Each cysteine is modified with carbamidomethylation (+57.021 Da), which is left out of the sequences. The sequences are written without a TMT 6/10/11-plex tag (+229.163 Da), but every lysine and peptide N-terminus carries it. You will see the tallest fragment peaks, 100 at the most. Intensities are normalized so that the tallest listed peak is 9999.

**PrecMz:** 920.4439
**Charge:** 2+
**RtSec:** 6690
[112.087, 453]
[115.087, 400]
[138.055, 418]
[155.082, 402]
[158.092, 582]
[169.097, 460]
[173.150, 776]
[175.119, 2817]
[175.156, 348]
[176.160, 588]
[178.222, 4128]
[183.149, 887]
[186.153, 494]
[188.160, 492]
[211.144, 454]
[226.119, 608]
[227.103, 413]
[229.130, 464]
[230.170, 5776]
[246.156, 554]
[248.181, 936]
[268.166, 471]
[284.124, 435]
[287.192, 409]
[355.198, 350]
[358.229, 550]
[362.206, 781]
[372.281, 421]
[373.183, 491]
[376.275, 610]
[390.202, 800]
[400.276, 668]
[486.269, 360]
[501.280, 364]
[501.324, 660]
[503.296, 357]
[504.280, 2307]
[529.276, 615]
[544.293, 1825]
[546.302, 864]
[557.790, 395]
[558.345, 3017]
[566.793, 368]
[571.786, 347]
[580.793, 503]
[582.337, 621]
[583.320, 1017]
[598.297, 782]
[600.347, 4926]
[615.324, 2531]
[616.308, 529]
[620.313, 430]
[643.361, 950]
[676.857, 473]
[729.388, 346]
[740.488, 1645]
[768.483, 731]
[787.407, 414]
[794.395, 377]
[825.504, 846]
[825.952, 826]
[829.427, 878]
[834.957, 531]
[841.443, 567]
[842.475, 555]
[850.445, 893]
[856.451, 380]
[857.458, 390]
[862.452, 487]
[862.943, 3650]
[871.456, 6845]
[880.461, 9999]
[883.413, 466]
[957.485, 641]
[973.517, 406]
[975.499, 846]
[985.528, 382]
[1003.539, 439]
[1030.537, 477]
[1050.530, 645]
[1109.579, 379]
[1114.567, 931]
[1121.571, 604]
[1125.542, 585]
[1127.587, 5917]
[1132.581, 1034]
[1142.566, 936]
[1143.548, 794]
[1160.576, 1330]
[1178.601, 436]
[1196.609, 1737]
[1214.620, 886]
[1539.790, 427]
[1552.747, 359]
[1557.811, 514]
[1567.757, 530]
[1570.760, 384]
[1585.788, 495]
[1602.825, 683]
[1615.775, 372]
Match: CRS[+79.9663]PGMLEPLGSAR
Match probability: 99%
Modifications: phosphorylation on S3; Molecular formula: C70[13C]4H128N22[15N]O25PS2; Theoretical neutral mass: 1838.8735 Da; Explained intensity: 41%; Bonds covered: 11 of 13; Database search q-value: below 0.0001; Protein: Serine/arginine repetitive matrix protein 2 (Srrm2, Q8BTI8); Position in protein: 2082-2095; Organism: Mus musculus; Precursor neutral mass: 1838.873 Da
Fragment assignments: 112.087 (immonium R-NH3), 158.092 (y1-NH3), 175.119 (y1), 229.130 (y2-NH3), 230.170 (intact tag), 246.156 (y2), 268.166 (int. PLG), 355.198 (int. PLGS), 362.206 (a1), 373.183 (y4-NH3), 390.202 (b1), 486.269 (y5-NH3), 503.296 (y5), 529.276 (b2-NH3), 546.302 (b2), 571.786 (b8-H3PO4^2+), 582.337 (y6-H2O), 583.320 (y6-NH3), 600.347 (y6), 615.324 (b3-H3PO4), 620.313 (b9-H3PO4^2+), 676.857 (b10-H3PO4^2+), 729.388 (y7), 842.475 (y8), 871.456 (p-H3PO4^2+), 973.517 (y9), 1030.537 (y10), 1109.579 (y11-H2O), 1127.587 (y11), 1142.566 (b8-H3PO4), 1196.609 (y12-H3PO4)

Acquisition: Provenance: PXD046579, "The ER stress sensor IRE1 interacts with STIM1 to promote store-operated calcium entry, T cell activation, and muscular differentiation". The sample comes from Mus musculus. Conditions of this sample: strain: mouse embryonic fibroblasts; material: cells; medium: 25 mM glucose medium; extract: Fe-NTA phosphopeptide enrichment; mixed genotypes: IRE1 knockout and IRE1 knockout with IRE1-HA re-expression. The protein sample was treated with trypsin for digestion. Fragment spectra were generated by HCD and measured on Orbitrap Fusion Lumos.